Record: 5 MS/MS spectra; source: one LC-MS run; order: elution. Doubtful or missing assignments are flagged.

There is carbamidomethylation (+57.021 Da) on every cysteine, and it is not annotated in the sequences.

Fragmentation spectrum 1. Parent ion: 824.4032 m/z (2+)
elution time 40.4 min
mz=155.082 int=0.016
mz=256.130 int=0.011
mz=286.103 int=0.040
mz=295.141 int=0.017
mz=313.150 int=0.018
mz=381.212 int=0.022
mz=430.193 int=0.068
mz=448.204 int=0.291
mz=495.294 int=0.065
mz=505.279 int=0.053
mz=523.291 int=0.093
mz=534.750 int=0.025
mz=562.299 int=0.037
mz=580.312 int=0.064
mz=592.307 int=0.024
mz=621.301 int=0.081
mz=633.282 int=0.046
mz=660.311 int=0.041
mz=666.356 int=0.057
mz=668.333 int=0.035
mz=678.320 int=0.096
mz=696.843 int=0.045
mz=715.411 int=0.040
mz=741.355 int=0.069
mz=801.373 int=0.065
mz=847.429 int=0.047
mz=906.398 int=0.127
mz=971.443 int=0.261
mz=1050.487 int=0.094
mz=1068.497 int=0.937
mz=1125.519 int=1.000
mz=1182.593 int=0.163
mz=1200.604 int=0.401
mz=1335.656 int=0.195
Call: unassigned

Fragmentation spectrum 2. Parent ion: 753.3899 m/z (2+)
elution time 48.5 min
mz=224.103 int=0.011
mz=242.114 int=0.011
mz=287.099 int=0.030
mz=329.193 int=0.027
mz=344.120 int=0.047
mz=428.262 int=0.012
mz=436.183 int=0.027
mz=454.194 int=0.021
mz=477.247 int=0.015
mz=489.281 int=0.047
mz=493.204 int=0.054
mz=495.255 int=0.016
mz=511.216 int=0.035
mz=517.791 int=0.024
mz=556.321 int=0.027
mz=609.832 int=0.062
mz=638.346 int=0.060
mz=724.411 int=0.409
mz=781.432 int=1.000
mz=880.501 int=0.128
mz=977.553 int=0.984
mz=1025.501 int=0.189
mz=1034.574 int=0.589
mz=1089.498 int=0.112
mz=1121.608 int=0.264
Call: ETGPSGPVGPAGAVGPR
Reliability: secure, 99%
Peak annotations:
224.103  int GPS-H2O
242.114  int GPS
329.193  y3
428.262  y4
454.194  b5-H2O
489.281  y11²⁺
495.255  int PSGPVG
511.216  b6-H2O
517.791  y12²⁺
556.321  y6
609.832  y14²⁺
638.346  y15²⁺
724.411  y8
781.432  y9
880.501  y10
977.553  y11
1034.574  y12
1121.608  y13

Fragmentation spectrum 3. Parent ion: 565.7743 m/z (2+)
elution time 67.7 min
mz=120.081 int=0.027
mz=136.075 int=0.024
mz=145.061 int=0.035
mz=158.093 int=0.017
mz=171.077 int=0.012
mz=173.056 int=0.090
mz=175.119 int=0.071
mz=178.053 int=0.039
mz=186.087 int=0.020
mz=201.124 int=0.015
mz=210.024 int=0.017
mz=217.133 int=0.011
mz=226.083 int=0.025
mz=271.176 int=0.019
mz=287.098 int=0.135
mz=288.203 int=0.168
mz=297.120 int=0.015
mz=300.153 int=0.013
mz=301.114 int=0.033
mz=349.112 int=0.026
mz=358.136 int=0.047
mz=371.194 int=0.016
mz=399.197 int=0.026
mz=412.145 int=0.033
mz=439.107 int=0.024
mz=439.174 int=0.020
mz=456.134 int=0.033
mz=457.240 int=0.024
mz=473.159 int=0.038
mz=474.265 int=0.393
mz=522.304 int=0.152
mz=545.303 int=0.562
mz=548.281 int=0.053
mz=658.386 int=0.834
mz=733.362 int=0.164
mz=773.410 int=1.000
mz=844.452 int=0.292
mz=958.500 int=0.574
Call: (carb)-ENADLAGELR
Reliability: probable, 90%
Peak annotations:
145.061  a1
158.093  y1-NH3
173.056  b1
175.119  y1
186.087  int NA
271.176  y2-NH3
287.098  b2
288.203  y2
300.153  int ADL
301.114  int NAD
358.136  b3
371.194  int ADLA
456.134  b4-NH3
457.240  y4-NH3
473.159  b4
474.265  y4
545.303  y5
658.386  y6
773.410  y7
844.452  y8
958.500  y9

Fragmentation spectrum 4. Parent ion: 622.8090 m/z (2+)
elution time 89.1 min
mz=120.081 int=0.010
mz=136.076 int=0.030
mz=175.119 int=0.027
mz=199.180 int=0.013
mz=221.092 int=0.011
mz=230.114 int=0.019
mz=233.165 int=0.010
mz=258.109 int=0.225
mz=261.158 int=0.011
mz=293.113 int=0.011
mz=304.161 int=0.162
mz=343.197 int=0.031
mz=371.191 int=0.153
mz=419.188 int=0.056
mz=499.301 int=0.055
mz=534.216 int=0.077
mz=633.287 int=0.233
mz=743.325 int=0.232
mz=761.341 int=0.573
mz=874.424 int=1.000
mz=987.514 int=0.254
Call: (carb)-DVLLQVDDER
Reliability: probable, 85%
Peak annotations:
175.119  y1
230.114  a2
258.109  b2
304.161  y2
343.197  a3
371.191  b3
419.188  y3
534.216  y4
633.287  y5
743.325  y6-H2O
761.341  y6
874.424  y7
987.514  y8

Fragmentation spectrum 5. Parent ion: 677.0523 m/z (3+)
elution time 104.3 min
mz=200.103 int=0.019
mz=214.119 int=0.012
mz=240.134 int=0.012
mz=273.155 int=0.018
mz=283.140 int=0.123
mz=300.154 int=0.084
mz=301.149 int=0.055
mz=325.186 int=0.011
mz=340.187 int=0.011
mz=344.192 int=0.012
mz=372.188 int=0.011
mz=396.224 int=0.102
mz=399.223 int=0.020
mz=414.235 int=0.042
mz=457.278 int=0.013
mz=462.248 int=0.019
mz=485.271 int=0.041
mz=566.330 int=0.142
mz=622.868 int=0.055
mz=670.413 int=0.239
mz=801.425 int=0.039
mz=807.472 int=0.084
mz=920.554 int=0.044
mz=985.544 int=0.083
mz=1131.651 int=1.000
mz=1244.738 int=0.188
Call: (carb)-GVTIASGGVLPNIHPELLAK
Reliability: uncertain, 40%
Peak annotations:
200.103  b2
214.119  int GGV
273.155  a3
283.140  b3-H2O
301.149  b3
325.186  int LPN
340.187  int PEL
396.224  b4-H2O
414.235  b4
457.278  a5
462.248  int PNIH
485.271  b5
566.330  y10²⁺
622.868  y11²⁺
670.413  y6
807.472  y7
920.554  y8
1131.651  y10
1244.738  y11

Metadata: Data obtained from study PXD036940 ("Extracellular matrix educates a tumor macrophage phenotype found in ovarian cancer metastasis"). Sample from Homo sapiens. The study asks whether the tumor extracellular matrix directly educates tumor-associated macrophage phenotypes in ovarian cancer omental metastasis. Patient metastatic tissues were decellularized, and their ECM composition was profiled by ECM-focused proteomics; these profiles were grouped into ECM composition groups and related to disease score and immune cell counts. Monocytes were then cultured on the decellularized tissues. Recorded for this sample: clinical group: ovarian cancer metastasis; extract: ECM enrichment, urea solubilization, trypsin digest. Digestion: trypsin. Data were collected on Q Exactive.